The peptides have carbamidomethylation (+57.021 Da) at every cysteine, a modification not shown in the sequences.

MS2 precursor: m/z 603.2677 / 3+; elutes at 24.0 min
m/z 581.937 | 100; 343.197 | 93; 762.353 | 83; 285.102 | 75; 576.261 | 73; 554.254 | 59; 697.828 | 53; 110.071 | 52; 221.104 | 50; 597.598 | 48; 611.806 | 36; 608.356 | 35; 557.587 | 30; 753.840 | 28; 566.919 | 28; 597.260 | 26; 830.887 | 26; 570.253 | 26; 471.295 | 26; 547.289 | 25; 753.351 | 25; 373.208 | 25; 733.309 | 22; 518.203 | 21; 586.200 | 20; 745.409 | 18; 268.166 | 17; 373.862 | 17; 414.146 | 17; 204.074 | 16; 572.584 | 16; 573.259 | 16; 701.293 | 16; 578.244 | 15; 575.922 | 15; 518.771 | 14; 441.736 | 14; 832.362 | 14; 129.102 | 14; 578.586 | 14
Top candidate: M(+15.99)HEGDEGPGHHHKPGLG
Estimated confidence: high
Runners-up: n/a
Modified residues: oxidation on M1; Chemical formula: C75H110N26O25S; Intensity explained: 75%; Cleavages seen: 11 of 16; Source protein: Protein S100-A9 (S100A9, P06702); Residues: 94-110
Identified fragments:
343.197  y4
471.295  y5
608.356  y6
745.409  y7
373.208  y7 2+
441.736  y8 2+
518.771  y10 2+
547.289  y11 2+
611.806  y12 2+
697.828  y14 2+
762.353  y15 2+
830.887  y16 2+
554.254  y16 3+
285.102  b2
414.146  b3
586.200  b5
733.309  b13 2+
753.351  y15-H2O 2+
753.840  y15-NH3 2+
221.104  b2-CH4SO
581.937  parent-CH4SO 3+
597.260  parent-H2O 3+
597.598  parent-NH3 3+
268.166  int PGL
110.071  imm H

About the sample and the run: The specimen is from Homo sapiens. Acquired with HCD fragmentation.